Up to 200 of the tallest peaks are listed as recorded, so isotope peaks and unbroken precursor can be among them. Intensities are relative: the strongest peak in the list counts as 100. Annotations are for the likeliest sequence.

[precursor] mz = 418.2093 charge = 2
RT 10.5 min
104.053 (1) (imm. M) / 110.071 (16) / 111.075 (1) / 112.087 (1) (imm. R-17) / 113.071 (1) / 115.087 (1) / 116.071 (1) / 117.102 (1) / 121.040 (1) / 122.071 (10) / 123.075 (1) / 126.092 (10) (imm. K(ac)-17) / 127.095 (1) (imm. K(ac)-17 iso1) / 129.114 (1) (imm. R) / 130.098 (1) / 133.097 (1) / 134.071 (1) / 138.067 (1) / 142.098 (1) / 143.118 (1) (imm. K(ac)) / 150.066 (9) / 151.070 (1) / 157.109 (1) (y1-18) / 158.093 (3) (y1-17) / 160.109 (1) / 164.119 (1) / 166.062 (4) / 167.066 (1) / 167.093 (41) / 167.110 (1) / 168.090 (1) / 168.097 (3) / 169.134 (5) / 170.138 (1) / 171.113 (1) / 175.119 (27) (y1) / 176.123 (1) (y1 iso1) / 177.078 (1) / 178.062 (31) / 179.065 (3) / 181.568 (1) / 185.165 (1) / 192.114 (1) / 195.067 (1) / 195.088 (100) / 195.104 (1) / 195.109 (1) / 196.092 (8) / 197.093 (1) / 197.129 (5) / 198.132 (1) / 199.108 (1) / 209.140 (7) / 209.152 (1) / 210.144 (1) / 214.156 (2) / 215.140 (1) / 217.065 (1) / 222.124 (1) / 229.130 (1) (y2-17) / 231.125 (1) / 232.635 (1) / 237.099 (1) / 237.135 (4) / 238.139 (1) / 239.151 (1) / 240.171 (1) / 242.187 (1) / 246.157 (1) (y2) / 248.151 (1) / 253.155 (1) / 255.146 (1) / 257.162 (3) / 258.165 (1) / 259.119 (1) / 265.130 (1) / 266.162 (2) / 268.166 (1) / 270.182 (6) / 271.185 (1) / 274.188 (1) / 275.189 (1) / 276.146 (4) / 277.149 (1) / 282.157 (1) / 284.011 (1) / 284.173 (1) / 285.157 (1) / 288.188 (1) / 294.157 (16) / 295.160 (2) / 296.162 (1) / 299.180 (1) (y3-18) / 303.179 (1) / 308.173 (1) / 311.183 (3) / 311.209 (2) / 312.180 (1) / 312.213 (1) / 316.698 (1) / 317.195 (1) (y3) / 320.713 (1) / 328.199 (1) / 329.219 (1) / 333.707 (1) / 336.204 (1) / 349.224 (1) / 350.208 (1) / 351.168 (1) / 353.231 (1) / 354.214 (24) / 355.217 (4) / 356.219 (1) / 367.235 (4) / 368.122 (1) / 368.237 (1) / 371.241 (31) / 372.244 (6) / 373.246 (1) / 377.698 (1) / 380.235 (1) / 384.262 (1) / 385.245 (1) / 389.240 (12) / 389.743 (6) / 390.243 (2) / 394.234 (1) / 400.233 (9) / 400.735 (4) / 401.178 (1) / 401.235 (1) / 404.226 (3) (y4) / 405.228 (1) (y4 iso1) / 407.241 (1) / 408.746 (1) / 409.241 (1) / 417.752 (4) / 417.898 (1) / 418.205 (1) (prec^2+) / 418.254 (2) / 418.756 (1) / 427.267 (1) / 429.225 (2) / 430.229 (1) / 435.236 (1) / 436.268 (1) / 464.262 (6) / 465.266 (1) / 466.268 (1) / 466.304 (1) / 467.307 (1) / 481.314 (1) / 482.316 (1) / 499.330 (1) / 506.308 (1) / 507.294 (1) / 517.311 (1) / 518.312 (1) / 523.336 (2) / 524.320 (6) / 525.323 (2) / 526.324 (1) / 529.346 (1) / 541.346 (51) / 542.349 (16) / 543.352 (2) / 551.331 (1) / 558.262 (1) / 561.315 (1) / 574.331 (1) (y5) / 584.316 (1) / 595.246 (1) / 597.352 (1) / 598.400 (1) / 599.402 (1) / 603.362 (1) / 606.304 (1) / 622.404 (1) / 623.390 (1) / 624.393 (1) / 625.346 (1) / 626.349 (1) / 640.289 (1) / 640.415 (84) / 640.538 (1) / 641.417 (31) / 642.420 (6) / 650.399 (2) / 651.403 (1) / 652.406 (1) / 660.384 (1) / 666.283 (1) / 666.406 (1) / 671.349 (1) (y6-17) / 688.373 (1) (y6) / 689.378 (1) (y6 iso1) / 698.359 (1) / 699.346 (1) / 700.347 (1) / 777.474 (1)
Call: M[Oxidation]NK[Acetyl]SAAR (85%)
Theoretical neutral mass: 834.4018 Da; Precursor mass error: +2.7 ppm; Matched intensity: 8%; Bonds covered: 6 of 6; Protein: Branched-chain-amino-acid aminotransferase, mitochondrial (BAT1, P38891); Protein positions: 118-124; Species: Saccharomyces cerevisiae; Measured neutral mass: 834.404 Da

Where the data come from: Derived from Saccharomyces cerevisiae. Bead-beating lysis, reduction/alkylation, LysC digestion (or Sulfo-NHS acetylation plus trypsin for Lys variants), C18 stage-tip desalting; C18 nanoLC 95-min gradient, Orbitrap Eclipse data-dependent HCD MS/MS. Recorded for this sample: material: cells; medium: medium lacking leucine and uracil. Enzyme: trypsin. The instrument in this experiment was Orbitrap Eclipse; ions were fragmented by HCD.